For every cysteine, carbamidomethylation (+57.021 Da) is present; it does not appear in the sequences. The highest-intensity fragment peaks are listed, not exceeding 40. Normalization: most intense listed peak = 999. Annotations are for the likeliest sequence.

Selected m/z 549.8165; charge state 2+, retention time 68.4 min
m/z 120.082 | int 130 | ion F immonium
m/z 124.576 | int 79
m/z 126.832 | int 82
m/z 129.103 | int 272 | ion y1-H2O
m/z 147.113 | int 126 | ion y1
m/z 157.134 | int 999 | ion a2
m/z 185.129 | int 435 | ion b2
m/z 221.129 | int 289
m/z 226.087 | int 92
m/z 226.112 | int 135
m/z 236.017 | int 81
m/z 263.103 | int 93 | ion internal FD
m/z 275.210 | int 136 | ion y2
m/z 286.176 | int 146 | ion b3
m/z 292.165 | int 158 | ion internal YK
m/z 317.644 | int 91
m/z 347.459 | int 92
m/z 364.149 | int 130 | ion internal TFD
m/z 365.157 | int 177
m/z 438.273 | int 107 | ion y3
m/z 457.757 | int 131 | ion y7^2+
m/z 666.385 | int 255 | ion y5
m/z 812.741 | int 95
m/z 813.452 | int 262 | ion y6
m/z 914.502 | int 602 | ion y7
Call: ALTFDIYKK - 99%
Precursor mass error: +5.8 ppm; Intensity explained: 77%; Backbone bonds with an ion: 6 of 8; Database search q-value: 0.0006; Residues the ladder does not order: A1-L2, D5-I6

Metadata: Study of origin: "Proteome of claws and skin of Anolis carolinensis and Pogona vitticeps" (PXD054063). The study's record names Anolis carolinensis and Pogona vitticeps. Experimental condition: material: back skin. Proteins were proteolysed with trypsin. For these measurements the instrument was Orbitrap Exploris 480 and fragmentation was done by HCD.